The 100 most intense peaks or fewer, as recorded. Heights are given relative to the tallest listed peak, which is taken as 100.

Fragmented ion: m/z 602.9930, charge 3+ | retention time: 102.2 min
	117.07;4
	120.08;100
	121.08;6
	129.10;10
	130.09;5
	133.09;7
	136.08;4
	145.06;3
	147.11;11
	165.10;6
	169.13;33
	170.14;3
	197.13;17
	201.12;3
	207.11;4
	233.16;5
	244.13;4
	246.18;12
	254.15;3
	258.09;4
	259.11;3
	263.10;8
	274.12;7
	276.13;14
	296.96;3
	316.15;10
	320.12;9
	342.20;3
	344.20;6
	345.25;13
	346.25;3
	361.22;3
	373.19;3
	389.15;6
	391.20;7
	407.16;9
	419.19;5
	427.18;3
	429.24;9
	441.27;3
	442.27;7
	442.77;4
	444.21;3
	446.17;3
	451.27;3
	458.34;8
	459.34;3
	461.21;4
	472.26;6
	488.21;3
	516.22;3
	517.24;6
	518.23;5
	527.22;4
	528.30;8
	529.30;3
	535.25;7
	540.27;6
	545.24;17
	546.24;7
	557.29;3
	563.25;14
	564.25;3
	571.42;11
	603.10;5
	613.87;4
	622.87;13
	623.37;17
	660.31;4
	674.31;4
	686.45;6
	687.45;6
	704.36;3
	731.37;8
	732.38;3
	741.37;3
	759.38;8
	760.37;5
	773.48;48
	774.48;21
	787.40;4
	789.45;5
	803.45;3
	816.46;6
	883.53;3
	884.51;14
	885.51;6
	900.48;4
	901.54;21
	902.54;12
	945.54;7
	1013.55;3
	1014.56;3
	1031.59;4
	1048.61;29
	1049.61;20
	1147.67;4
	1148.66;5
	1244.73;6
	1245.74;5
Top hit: GSFDGVPVFQSDLLVVK - confident
Explained intensity: 77%
Protein match: Protein TIC 22, chloroplastic (TIC22, Q9ZST9)
Position in protein: 158-174
Order taken from the database: G1-S2, F3-D4, G5-V6
Explained peaks: imm F at 120.08, y7 at 773.48, int. VP-CO at 169.13, y9 at 1048.61, y8 at 901.54, y7 isotope at 774.48, y9 isotope at 1049.61, b6-H2O at 545.24, int. VP at 197.13, y11 2+ isotope at 623.37, y8-NH3 at 884.51, b6 at 563.25, int. FQ at 276.13, y11 2+ at 622.87, y3 at 345.25, y8 isotope at 902.54, y2 at 246.18, y1 at 147.11, y5 at 571.42, y1-H2O at 129.10, int. SDL at 316.15, int. SDLL at 429.24, int. FDG at 320.12, b4 at 407.16, int. FD at 263.10, y4 at 458.34, b3-H2O at 274.12, a6 at 535.25, b6-H2O isotope at 546.24, y8-H2O 2+ at 442.27, y11 at 1244.73, int. PVFQ at 472.26, int. PVF at 344.20, imm F isotope at 121.08, y6 at 686.45, y8-NH3 isotope at 885.51, b4-H2O at 389.15, y1-NH3 at 130.09, y11 isotope at 1245.74, int. FDGV at 419.19, b7 at 660.31, int. PVFQSD at 674.31, y8-H2O 2+ isotope at 442.77, y10 at 1147.67, y11-H2O 2+ at 613.87, a2 at 117.07, y3 isotope at 346.25, b5-H2O at 446.17, y4 isotope at 459.34, int. DLL at 342.20, int. GVP at 254.15, b2 at 145.06, y8-H2O at 883.53, int. VP-CO isotope at 170.14, b6 isotope at 564.25, int. DLLV at 441.27, y8 2+ at 451.27, int. QSDL at 444.21

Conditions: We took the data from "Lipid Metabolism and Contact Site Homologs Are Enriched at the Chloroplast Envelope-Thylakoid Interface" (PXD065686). The sample material stems from Lathyrus oleraceus. The sample: material: chloroplast membrane fraction; extract: sucrose gradient membrane fraction, in-gel tryptic digest. Digested with trypsin. Data acquired on Orbitrap Eclipse.